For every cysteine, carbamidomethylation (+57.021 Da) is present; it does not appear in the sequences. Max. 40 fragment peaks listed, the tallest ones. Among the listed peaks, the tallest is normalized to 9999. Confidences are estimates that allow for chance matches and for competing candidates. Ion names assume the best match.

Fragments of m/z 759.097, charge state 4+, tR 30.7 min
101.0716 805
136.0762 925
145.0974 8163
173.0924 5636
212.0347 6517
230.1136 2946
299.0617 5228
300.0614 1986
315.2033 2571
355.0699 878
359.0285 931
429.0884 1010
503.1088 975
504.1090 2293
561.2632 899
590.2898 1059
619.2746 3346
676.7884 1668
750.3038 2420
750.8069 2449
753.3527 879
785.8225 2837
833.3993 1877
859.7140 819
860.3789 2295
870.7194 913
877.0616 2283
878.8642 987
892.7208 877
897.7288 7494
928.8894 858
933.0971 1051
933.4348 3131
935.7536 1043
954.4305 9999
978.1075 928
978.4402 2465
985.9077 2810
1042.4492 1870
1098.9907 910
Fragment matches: 619.2746 = y11^2, 676.7884 = y12^2 +D, 750.3038 = y13^2 +M[Oxidation], 785.8225 = y14^2 +A, 928.8894 = y17^2 +TGQ, 985.9077 = y18^2 +N, 1042.4492 = y19^2 +I, 1098.9907 = y20^2 +L, 859.7140 = y24^3, 897.7288 = y25^3 +N, 954.4305 = y27^3 +GI, 978.1075 = y28^3 +A, 173.0924 = b2 +TA, 230.1136 = b3 +G, 933.4348 = b10-17, 145.0974 = a2, 101.0716 = Q immonium, 750.8069 = y13^2+i, 978.4402 = y28^3+i
Assignment: TAGINADGHLINTGQAM[Oxidation]DSSDNSERTGER 90%
PTMs: oxidation on M17 | Monoisotopic mass: 3032.3490 Da | Intensity explained: 62% | Backbone bonds with an ion: 13 of 28 | Protein match: Transcription factor Sp3 (SP3, Q02447) | Residues: 287-315 | Protein's organism: Homo sapiens | Precursor neutral mass: 3032.359 Da

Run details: The biological material was derived from Homo sapiens. Recorded for this sample: strain: U2OS; material: cells; method: Q Exactive HF; fraction: F2. Fragmentation mode: HCD.